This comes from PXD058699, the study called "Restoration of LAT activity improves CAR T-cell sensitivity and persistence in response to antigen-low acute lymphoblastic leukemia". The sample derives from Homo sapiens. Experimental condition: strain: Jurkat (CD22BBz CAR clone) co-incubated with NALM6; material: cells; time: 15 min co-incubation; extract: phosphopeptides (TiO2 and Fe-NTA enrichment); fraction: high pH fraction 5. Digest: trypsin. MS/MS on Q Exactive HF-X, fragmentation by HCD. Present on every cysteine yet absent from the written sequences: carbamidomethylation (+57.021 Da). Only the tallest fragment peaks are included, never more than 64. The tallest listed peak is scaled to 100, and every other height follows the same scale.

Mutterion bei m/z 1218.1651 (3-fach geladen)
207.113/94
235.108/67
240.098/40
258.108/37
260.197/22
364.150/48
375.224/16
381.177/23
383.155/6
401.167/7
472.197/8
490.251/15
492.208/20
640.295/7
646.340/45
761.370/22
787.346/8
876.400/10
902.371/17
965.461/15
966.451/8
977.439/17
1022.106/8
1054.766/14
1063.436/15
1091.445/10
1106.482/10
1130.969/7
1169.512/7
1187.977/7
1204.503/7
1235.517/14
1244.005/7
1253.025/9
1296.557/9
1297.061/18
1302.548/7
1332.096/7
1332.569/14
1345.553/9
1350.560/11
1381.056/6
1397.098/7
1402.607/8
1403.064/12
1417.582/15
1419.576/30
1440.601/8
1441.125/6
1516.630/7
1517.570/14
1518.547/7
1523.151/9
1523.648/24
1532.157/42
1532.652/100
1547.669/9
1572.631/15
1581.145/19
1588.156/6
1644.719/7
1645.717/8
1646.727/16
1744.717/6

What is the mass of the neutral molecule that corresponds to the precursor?
In daltons, 3651.473, from (m/z − 1.00728) × 3.

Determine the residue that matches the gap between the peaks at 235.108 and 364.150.
The gap equals 129.042 and corresponds to glutamate (E), which has a residue mass of 129.043.

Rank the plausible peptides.
SFEQPSSEASVEDSNQADVKS(+79.97)DEETDDGVDDLK
Certainty: high

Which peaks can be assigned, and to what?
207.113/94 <a2>
235.108/67 <b2>
240.098/40 <int EQ-H2O>
258.108/37 <int EQ>
260.197/22 <y2>
364.150/48 <b3>
375.224/16 <y3>
381.177/23 <none>
383.155/6 <none>
401.167/7 <int PSSE>
472.197/8 <none>
490.251/15 <y4>
492.208/20 <b4>
640.295/7 <none>
646.340/45 <y6>
761.370/22 <y7>
787.346/8 <none>
876.400/10 <y8>
902.371/17 <none>
965.461/15 <none>
966.451/8 <none>
977.439/17 <y9>
1022.106/8 <none>
1054.766/14 <none>
1063.436/15 <none>
1091.445/10 <none>
1106.482/10 <y10>
1130.969/7 <none>
1169.512/7 <none>
1187.977/7 <y21++>
1204.503/7 <none>
1235.517/14 <y11>
1244.005/7 <none>
1253.025/9 <none>
1296.557/9 <y24-H3PO4++>
1297.061/18 <y24-H3PO4++ isotope>
1302.548/7 <none>
1332.096/7 <none>
1332.569/14 <none>
1345.553/9 <y24++>
1350.560/11 <y12>
1381.056/6 <y25++>
1397.098/7 <none>
1402.607/8 <none>
1403.064/12 <none>
1417.582/15 <none>
1419.576/30 <y13-H3PO4>
1440.601/8 <none>
1441.125/6 <none>
1516.630/7 <none>
1517.570/14 <y13>
1518.547/7 <none>
1523.151/9 <none>
1523.648/24 <none>
1532.157/42 <y29-H3PO4++>
1532.652/100 <y29-H3PO4++ isotope>
1547.669/9 <y14-H3PO4>
1572.631/15 <y29-NH3++>
1581.145/19 <y29++>
1588.156/6 <none>
1644.719/7 <none>
1645.717/8 <none>
1646.727/16 <y15-H3PO4>
1744.717/6 <y15>

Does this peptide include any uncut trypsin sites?
The number of missed sites is 1: after K20.